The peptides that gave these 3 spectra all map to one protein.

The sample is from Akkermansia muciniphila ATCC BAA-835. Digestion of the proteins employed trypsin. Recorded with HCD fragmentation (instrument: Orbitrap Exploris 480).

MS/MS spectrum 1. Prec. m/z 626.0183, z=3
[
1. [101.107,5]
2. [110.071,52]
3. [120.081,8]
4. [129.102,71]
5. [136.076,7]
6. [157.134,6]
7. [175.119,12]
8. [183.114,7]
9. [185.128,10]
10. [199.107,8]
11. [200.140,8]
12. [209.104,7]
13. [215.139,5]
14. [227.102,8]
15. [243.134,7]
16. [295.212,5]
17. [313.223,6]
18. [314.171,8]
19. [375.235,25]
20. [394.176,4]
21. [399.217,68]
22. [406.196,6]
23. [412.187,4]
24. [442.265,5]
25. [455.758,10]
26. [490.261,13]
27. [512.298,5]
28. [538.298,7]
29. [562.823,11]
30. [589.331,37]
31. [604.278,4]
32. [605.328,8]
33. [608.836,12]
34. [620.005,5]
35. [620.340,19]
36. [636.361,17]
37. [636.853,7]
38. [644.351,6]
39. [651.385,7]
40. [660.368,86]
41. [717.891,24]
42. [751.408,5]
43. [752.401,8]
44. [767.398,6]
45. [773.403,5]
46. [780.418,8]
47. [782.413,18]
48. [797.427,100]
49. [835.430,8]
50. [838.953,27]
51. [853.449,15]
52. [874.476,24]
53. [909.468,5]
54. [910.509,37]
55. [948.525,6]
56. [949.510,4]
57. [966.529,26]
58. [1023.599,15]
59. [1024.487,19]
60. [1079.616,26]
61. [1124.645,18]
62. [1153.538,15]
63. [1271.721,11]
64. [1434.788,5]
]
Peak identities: [(175.119, "y1 +R"), (375.235, "y3 +SL"), (490.261, "y4 +D"), (589.331, "y5 +V"), (660.368, "y6 +A"), (797.427, "y7 +H"), (399.217, "y7++"), (910.509, "y8 +I"), (455.758, "y8++"), (1023.599, "y9 +L"), (512.298, "y9++"), (1124.645, "y10 +T"), (562.823, "y10++"), (1271.721, "y11 +F"), (636.361, "y11++"), (1434.788, "y12 +Y"), (717.891, "y12++"), (782.413, "y13++ +E"), (838.953, "y14++ +L"), (874.476, "y15++ +A"), (200.140, "b2 +KA"), (313.223, "b3 +L"), (442.265, "b4 +E"), (605.328, "b5 +Y"), (752.401, "b6 +F"), (853.449, "b7 +T"), (966.529, "b8 +L"), (1079.616, "b9 +I"), (608.836, "b10++ +H"), (644.351, "b11++ +A"), (751.408, "b13++ +VD"), (773.403, "y13-H2O++"), (183.114, "b2-NH3"), (295.212, "b3-H2O"), (835.430, "b7-H2O"), (948.525, "b8-H2O"), (949.510, "b8-NH3"), (101.107, "a1"), (620.005, "precursor-H2O+++"), (620.340, "precursor-NH3+++"), (157.134, "internal AL-CO"), (185.128, "internal AL"), (209.104, "internal HA"), (215.139, "internal TL"), (243.134, "internal LE"), (314.171, "internal ALE"), (394.176, "internal YFT-H2O"), (406.196, "internal LEY"), (412.187, "internal YFT"), (110.071, "imm H"), (120.081, "imm F"), (136.076, "imm Y")]
Ranked matches:
#1 KALEYFTLIHAVDSLR | 0.99

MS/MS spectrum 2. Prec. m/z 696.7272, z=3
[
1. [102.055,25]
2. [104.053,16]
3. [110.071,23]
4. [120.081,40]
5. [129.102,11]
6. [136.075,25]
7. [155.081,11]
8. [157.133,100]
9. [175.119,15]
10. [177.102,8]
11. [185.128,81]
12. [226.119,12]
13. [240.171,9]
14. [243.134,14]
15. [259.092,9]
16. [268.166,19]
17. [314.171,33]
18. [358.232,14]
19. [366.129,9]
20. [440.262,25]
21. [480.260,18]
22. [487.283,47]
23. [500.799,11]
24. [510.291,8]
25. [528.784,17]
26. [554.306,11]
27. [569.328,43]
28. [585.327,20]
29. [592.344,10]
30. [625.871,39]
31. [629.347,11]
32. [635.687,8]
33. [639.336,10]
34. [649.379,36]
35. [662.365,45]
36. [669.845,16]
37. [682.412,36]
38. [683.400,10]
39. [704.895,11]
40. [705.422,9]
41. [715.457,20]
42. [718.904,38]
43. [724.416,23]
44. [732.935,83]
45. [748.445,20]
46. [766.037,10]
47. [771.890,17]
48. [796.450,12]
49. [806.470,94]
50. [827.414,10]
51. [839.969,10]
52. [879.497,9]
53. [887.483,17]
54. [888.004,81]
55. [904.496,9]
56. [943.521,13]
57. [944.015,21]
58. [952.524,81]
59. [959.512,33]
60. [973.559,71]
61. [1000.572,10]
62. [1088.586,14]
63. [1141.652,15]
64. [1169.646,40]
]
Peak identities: [(175.119, "y1 +R"), (715.457, "y6"), (358.232, "y6++"), (500.799, "y9++ +AVD"), (569.328, "y10++ +H"), (625.871, "y11++ +I"), (682.412, "y12++ +L"), (732.935, "y13++ +T"), (806.470, "y14++ +F"), (888.004, "y15++ +Y"), (952.524, "y16++ +E"), (185.128, "b2 +AL"), (314.171, "b3 +E"), (1088.586, "b9"), (724.416, "y13-NH3++"), (943.521, "y16-H2O++"), (944.015, "y16-NH3++"), (157.133, "a2"), (243.134, "internal LE"), (102.055, "imm E"), (110.071, "imm H"), (120.081, "imm F"), (136.075, "imm Y")]
Ranked matches:
#1 ALEYFTLIHAVDSLRLAR | 0.99
Another precursor seems to contribute: FIREHLYPIPGLLEEMGFSYDPQVGAFKAR, charge 5, m/z 696.96; its peaks: y6 649.379, y7 748.445, b6 796.450, b7 959.512, y9 973.559, b9 1169.646

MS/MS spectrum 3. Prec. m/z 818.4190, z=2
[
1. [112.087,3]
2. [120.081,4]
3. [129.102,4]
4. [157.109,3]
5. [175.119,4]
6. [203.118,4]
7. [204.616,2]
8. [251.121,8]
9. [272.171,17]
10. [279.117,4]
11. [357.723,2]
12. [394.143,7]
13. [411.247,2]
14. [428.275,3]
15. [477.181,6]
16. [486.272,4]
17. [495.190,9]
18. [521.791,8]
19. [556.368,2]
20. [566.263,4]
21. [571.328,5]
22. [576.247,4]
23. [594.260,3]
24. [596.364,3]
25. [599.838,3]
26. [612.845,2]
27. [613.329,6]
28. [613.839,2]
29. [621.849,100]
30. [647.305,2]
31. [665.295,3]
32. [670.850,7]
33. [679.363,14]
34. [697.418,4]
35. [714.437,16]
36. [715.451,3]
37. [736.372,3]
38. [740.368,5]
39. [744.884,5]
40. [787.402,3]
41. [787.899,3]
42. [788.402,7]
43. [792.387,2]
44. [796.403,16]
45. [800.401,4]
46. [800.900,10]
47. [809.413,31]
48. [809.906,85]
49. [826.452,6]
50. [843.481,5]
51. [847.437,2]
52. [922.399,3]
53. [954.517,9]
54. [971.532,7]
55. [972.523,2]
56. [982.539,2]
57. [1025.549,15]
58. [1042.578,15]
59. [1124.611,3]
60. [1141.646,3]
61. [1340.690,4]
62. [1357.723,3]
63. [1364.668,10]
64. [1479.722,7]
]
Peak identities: [(175.119, "y1 +R"), (272.171, "y2 +P"), (428.275, "y3 +R"), (556.368, "y4 +K"), (714.437, "y6 +TG"), (843.481, "y7 +E"), (971.532, "y8 +Q"), (486.272, "y8++"), (1042.578, "y9 +A"), (521.791, "y9++"), (1141.646, "y10 +V"), (571.328, "y10++"), (621.849, "y11++ +T"), (1357.723, "y12 +D"), (679.363, "y12++"), (744.884, "y13++ +M"), (279.117, "b2 +FM"), (394.143, "b3 +D"), (495.190, "b4 +T"), (594.260, "b5 +V"), (665.295, "b6 +A"), (922.399, "b8 +QE"), (1364.668, "b12"), (157.109, "y1-H2O"), (411.247, "y3-NH3"), (596.364, "y5-NH3"), (697.418, "y6-NH3"), (826.452, "y7-NH3"), (954.517, "y8-NH3"), (1025.549, "y9-NH3"), (1124.611, "y10-NH3"), (612.845, "y11-H2O++"), (1340.690, "y12-NH3"), (670.850, "y12-NH3++"), (736.372, "y13-NH3++"), (477.181, "b4-H2O"), (576.247, "b5-H2O"), (251.121, "a2"), (566.263, "a5"), (809.413, "precursor-H2O++"), (809.906, "precursor-NH3++"), (112.087, "imm R-NH3"), (120.081, "imm F")]
Ranked matches:
#1 FMDTVAQETGKRPR | 0.99

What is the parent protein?
Pyridoxal phosphate homeostasis protein (Amuc_1763, B2UMM5).

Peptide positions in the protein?
KALEYFTLIHAVDSLR (87-102), ALEYFTLIHAVDSLRLAR (88-105), FMDTVAQETGKRPR (106-119).

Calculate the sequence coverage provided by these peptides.
Together they cover 33 out of 231 residues (14%).